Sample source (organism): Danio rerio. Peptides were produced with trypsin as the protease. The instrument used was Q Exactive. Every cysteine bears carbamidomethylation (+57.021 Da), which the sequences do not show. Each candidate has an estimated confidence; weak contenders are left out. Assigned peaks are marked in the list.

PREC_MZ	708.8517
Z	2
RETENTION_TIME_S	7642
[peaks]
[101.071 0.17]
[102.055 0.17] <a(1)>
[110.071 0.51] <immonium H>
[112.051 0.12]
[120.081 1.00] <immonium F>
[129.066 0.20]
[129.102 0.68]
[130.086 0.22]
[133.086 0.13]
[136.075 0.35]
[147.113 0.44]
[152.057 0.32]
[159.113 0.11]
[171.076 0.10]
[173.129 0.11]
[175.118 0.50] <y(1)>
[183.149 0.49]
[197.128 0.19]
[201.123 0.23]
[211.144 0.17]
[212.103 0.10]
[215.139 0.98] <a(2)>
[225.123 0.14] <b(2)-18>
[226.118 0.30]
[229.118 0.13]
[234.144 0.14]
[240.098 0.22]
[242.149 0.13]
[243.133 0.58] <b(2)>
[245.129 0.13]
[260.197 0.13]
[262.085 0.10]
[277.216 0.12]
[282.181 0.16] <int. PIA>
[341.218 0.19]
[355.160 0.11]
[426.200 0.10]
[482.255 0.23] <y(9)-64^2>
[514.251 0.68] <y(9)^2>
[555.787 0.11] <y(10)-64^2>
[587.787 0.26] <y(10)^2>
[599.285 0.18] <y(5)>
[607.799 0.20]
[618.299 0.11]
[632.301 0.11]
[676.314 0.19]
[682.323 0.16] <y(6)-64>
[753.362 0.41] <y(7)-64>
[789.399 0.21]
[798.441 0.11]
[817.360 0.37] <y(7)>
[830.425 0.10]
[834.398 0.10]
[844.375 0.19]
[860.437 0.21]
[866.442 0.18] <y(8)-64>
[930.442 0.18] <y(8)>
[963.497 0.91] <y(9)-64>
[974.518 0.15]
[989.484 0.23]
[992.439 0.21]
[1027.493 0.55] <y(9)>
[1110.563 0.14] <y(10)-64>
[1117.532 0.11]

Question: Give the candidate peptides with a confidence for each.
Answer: EIFPIAM(ox)THADR - very high